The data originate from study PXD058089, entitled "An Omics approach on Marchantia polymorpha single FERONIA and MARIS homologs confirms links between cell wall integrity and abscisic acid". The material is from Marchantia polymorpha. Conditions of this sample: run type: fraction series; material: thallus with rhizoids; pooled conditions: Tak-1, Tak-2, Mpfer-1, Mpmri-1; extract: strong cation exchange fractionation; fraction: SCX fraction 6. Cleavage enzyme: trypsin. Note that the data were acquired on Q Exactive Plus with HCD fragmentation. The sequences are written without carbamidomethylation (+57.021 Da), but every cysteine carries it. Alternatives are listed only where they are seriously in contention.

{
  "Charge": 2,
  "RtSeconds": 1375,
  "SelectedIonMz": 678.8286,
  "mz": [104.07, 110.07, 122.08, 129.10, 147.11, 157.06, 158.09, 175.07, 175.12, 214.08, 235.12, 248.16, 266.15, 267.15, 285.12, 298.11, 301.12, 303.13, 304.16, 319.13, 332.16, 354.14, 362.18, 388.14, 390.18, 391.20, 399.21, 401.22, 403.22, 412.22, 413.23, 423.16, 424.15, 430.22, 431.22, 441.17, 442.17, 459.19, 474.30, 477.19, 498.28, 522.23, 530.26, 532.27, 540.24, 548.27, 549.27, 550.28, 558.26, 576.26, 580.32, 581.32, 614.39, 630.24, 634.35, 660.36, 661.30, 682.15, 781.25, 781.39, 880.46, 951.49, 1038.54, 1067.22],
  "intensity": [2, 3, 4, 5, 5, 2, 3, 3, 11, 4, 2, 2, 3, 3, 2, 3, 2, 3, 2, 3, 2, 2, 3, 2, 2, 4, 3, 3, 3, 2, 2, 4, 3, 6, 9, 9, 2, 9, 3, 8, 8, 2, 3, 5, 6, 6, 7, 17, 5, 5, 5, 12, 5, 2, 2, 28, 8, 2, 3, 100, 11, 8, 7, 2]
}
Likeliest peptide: SSGSSAVPADVSHR
P(correct): 0.99
Modifications: none; Cleavages seen: 8 of 13; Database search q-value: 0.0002; Neutral mass: 1355.643 Da
Labelled peaks:
175.12 → y1
399.21 → y3
498.28 → y4
781.39 → y7
391.20 → y7(2+)
880.46 → y8
951.49 → y9
1038.54 → y10
175.07 → b2
319.13 → b4
477.19 → b6
576.26 → b7
158.09 → y1-17
157.06 → b2-18
214.08 → b3-18
301.12 → b4-18
388.14 → b5-18
459.19 → b6-18
558.26 → b7-18
548.27 → a7
303.13 → internal-GSSA
110.07 → immonium H